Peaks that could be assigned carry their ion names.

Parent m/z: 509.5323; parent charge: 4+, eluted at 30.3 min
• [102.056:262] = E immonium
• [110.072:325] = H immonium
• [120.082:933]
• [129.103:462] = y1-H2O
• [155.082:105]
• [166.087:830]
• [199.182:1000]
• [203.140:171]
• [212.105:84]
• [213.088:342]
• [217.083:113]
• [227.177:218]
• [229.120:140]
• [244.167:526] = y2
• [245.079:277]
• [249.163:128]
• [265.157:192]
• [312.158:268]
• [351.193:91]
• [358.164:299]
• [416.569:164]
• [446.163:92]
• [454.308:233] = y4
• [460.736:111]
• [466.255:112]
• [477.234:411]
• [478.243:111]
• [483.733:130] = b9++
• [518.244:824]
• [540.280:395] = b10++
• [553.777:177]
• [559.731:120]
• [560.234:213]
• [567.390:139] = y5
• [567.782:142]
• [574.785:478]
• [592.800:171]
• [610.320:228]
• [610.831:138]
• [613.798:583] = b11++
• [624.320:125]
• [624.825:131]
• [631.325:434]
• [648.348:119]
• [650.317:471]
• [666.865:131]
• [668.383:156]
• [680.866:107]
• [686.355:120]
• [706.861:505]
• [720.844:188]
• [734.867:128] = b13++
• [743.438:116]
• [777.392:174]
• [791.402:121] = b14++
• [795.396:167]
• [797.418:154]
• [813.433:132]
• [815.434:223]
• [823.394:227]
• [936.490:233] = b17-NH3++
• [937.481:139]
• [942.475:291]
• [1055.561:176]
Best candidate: LNKDDSVHGIM[Oxidation]IELPLPK, probability 90%
Modifications: oxidation on M11 | Formula: C90H151N23O28S | Theoretical neutral mass: 2034.0820 Da | Explained intensity: 21% | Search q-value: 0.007 | Residues whose order the peaks leave open: L1-G9, I12-E13, P15-L16, P17-K18

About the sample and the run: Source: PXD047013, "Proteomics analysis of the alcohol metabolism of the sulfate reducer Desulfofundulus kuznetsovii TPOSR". The sample was sourced from Desulfofundulus sp. TPOSR. Sample conditions: strain: TPOSR (DSM 110707); genome: GCF_011393055.1; material: cells; treatment: methanol (20 mM) as electron donor; time: mid-exponential phase. Proteins were proteolysed with trypsin. The spectra come from Orbitrap Exploris 480, and fragmentation was by HCD.